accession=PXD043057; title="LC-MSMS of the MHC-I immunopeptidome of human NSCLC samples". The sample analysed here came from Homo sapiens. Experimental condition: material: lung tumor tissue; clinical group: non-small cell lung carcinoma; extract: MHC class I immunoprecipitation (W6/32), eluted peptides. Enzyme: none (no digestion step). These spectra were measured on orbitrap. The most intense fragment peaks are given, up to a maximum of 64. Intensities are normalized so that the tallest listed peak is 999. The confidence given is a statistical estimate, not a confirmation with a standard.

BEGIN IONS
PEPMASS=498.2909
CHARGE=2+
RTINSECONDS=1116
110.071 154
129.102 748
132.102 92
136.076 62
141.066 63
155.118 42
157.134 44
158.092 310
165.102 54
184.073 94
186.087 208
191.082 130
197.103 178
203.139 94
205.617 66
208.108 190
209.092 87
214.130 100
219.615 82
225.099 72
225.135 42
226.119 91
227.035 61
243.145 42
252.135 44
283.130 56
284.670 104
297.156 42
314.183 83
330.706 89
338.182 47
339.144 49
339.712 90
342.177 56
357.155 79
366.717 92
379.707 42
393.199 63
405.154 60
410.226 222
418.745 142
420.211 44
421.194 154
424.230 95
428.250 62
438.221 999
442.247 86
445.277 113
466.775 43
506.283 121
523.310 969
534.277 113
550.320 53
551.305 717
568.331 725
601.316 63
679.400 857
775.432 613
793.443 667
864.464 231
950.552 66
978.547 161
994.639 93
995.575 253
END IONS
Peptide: GRSHIKNAL
Posterior probability: 99%
Chemical formula: C42H74N16O12 | Precursor mass error: +0.0 ppm | Share of listed intensity explained: 62% | Bond coverage: 6 of 8 | Organism: Homo sapiens | Observed mass: 994.567 Da | Residues whose order the peaks leave open: G1-R2, S3-H4
Assigned peaks:
mz,ion
132.102,y1+
203.139,y2+
445.277,y4+
214.130,b2+
438.221,b4+
219.615,b4++
551.305,b5+
679.400,b6+
793.443,b7+
428.250,y4-NH3+
197.103,b2-NH3+
420.211,b4-H2O+
421.194,b4-NH3+
534.277,b5-NH3+
775.432,b7-H2O+
424.230,b8-NH3++
410.226,a4+
523.310,a5+
995.575,prec+
158.092,NA-CO internal
186.087,NA internal
225.099,SH internal
243.145,KN internal
314.183,KNA internal
338.182,SHI internal
110.071,immonium H